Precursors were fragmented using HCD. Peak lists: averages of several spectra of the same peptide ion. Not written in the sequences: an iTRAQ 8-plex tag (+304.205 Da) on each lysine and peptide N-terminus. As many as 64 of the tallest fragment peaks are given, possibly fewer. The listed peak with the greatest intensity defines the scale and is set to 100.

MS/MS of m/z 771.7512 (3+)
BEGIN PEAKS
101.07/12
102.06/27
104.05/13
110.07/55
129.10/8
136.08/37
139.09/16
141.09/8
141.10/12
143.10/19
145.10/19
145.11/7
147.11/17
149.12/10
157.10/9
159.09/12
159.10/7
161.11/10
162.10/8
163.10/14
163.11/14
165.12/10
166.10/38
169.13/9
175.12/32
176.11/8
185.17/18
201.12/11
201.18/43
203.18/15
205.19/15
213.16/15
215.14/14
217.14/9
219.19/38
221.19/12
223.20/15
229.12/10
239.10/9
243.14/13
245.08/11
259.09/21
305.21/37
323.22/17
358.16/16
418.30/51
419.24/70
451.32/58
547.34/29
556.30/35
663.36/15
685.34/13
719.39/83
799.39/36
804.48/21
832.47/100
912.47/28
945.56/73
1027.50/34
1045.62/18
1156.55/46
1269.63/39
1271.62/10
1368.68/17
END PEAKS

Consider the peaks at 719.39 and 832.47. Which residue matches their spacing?
The gap comes to 113.08. The residue that fits is leucine or isoleucine (L/I), residue mass 113.08.

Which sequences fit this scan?
#1 IEN(+0.98)GILVLEDINEHPFR (0.99)

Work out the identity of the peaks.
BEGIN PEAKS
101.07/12 ?
102.06/27 immonium E
104.05/13 ?
110.07/55 immonium H
129.10/8 ?
136.08/37 ?
139.09/16 ?
141.09/8 ?
141.10/12 ?
143.10/19 ?
145.10/19 ?
145.11/7 ?
147.11/17 ?
149.12/10 ?
157.10/9 ?
159.09/12 ?
159.10/7 ?
161.11/10 ?
162.10/8 ?
163.10/14 ?
163.11/14 ?
165.12/10 ?
166.10/38 ?
169.13/9 ?
175.12/32 y1
176.11/8 ?
185.17/18 int(LV-CO)
201.12/11 int(DI-CO)
201.18/43 ?
203.18/15 ?
205.19/15 ?
213.16/15 int(LV)
215.14/14 int(LE-CO)
217.14/9 ?
219.19/38 ?
221.19/12 ?
223.20/15 ?
229.12/10 int(DI)
239.10/9 ?
243.14/13 int(LE)
245.08/11 int(EN(+0.98))
259.09/21 ?
305.21/37 cleaved tag
323.22/17 ?
358.16/16 int(LED)
418.30/51 b1
419.24/70 y3
451.32/58 ?
547.34/29 b2
556.30/35 y4
663.36/15 ?
685.34/13 y5
719.39/83 b4
799.39/36 y6
804.48/21 a5
832.47/100 b5
912.47/28 y7
945.56/73 b6
1027.50/34 y8
1045.62/18 ?
1156.55/46 y9
1269.63/39 y10
1271.62/10 ?
1368.68/17 y11
END PEAKS

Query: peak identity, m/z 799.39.
Ion: y6. m/z: 799.39. Corresponds to the last 6 residues (NEHPFR), charge 1+.

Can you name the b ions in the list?
b1, b2, b4, b5 and b6.

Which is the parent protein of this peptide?
Murein tetrapeptide carboxypeptidase (ldcA, P76008), residues 192 to 208.

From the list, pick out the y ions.
y1, y3, y4, y5, y6, y7, y8, y9, y10 and y11.